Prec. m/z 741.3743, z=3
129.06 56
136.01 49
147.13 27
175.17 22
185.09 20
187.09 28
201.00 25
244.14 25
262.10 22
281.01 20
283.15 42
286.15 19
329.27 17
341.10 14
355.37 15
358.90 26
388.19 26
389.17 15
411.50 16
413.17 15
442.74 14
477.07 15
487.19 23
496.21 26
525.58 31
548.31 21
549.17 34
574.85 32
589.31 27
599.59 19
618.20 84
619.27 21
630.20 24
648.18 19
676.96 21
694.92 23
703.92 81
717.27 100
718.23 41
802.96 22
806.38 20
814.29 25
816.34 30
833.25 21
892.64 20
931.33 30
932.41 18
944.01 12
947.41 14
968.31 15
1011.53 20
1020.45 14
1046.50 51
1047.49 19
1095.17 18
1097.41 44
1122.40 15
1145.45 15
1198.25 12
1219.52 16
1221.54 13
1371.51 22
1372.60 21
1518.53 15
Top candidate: FYQHKFPEVDDVVMVNVR
Reliability: 99%
Other possibilities: none in contention
PTMs: none; Chemical formula: C102H152N26O28S; Monoisotopic mass: 2221.0990 Da; Precursor mass error: +0.9 ppm; Intensity explained: 50%; Backbone bonds with an ion: 12 of 17; Measured neutral mass: 2221.101 Da; Order not fixed by the main ion series: F1-Q3, H4-K5, P7-E8, N16-V17
Marked peaks: 136.01 = imm Y; 175.17 = y1; 244.14 = y4++; 283.15 = a2; 388.19 = y3; 487.19 = y4; 618.20 = y5; 619.27 = y5 iso1; 694.92 = b11-H2O++; 703.92 = b11++; 717.27 = y6; 718.23 = y6 iso1; 802.96 = b13++; 816.34 = y7; 833.25 = b6-H2O; 892.64 = y15++; 931.33 = y8; 932.41 = y8 iso1; 947.41 = y16-H2O++; 1046.50 = y9; 1047.49 = y9 iso1; 1145.45 = y10; 1371.51 = y12; 1372.60 = y12 iso1; 1518.53 = y13

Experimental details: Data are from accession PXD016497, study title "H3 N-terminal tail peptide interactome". Material from Xenopus laevis was analysed. Sample conditions: material: egg extract; extract: biotinylated H3.3 N-terminal tail peptide pull-down, streptavidin beads. Proteolytic enzyme: trypsin. Tandem mass spectra were obtained on Orbitrap Fusion by means of HCD fragmentation. Fragment tolerance: 0.5 m/z.